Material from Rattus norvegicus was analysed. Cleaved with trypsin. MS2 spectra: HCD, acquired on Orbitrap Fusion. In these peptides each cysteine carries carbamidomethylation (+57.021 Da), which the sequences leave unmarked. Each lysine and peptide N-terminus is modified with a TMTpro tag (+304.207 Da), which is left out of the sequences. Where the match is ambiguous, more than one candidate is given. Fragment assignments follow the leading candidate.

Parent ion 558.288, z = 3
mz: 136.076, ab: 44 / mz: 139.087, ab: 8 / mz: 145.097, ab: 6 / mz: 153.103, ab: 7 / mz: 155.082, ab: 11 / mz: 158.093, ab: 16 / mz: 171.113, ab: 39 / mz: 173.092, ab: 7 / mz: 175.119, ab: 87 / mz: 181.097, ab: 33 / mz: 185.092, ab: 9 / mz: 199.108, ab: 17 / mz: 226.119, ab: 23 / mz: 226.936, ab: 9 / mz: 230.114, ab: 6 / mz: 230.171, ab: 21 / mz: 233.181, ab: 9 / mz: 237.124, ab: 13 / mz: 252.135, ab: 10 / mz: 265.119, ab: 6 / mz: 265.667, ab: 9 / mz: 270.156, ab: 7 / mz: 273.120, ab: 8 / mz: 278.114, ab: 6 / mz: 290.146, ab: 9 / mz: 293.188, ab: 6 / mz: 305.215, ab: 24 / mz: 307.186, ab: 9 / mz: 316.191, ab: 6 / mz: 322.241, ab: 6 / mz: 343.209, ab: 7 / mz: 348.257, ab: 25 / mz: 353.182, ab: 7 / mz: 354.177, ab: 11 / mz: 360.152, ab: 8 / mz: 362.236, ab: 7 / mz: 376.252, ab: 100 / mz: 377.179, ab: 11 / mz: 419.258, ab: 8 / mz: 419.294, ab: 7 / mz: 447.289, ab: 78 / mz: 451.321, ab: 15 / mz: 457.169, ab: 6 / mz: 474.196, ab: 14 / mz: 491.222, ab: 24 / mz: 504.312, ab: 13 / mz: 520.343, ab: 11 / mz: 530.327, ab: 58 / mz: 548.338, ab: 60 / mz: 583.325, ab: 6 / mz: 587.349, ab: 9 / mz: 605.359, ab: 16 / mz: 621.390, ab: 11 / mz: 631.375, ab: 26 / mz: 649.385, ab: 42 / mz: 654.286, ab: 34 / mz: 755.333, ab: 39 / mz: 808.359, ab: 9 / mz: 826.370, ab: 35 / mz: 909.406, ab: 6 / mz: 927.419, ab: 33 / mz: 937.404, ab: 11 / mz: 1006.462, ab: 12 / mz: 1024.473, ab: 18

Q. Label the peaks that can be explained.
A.
  175.119 y1
  290.146 y2
  377.179 y3
  491.222 y4
  654.286 y5
  755.333 y6
  826.370 y7
  927.419 y8
  1024.473 y9
  376.252 b1
  447.289 b2
  548.338 b3
  649.385 b4
  158.093 y1-17
  273.120 y2-17
  360.152 y3-17
  474.196 y4-17
  808.359 y7-18
  909.406 y8-18
  1006.462 y9-18
  530.327 b3-18
  631.375 b4-18
  348.257 a1
  419.294 a2
  520.343 a3
  621.390 a4
  145.097 internal AT-28
  155.082 internal AT-18
  171.113 internal TP-28
  173.092 internal AT
  181.097 internal TP-18
  199.108 internal TP
  237.124 internal TY-28
  265.119 internal TY
  278.114 internal YN
  136.076 immonium Y
  305.215 whole tag

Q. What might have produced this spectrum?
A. AATTPTATYNSDR (near certain)